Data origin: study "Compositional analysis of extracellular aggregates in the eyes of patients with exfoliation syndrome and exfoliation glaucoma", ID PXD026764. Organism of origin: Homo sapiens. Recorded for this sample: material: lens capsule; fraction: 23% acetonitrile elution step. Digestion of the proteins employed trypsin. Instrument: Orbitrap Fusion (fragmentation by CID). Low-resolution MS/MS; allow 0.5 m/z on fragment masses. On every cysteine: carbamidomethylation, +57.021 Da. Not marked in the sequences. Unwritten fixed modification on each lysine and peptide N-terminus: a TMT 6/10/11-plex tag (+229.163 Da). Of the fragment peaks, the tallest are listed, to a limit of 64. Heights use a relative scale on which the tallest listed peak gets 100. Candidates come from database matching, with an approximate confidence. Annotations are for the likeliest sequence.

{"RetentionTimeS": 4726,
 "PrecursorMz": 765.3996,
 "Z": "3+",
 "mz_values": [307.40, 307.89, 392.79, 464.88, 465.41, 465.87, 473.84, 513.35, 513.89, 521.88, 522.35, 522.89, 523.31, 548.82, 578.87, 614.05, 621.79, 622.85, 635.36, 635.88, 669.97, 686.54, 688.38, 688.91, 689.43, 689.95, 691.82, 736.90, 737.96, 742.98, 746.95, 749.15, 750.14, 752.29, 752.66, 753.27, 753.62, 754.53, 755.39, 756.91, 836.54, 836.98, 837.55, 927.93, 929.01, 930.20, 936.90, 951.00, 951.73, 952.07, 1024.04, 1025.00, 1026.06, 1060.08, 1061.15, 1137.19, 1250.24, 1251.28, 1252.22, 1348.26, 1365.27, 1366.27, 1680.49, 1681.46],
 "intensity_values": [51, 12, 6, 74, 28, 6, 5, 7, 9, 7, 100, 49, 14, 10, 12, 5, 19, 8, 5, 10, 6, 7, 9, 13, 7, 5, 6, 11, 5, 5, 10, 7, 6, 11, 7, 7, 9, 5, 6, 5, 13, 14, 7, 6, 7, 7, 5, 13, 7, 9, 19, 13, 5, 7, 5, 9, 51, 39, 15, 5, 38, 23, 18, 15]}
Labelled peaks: {"392.79": "y3 +AFR", "1680.49": "y15", "614.05": "b3 +RID", "307.40": "b3 2+", "464.88": "b6 2+ +LSN", "522.35": "b7 2+ +N(deam)", "578.87": "b8 2+ +L", "635.36": "b9 2+ +I", "836.54": "b13 2+", "951.00": "b15 2+ +N(deam)D", "1348.26": "y12-H2O", "1681.46": "y15 iso1"}
Call: RIDLSNN(deam)LISSIDN(deam)DAFR (confidence 45%) or RIDLSN(deam)NLISSIDN(deam)DAFR (confidence 10%) or RIDLSN(deam)N(deam)LISSIDNDAFR (confidence 10%) or RIDLSNN(deam)LISSIDNDAFR(cit) (confidence 5%)
Same sequence; the site is what is uncertain.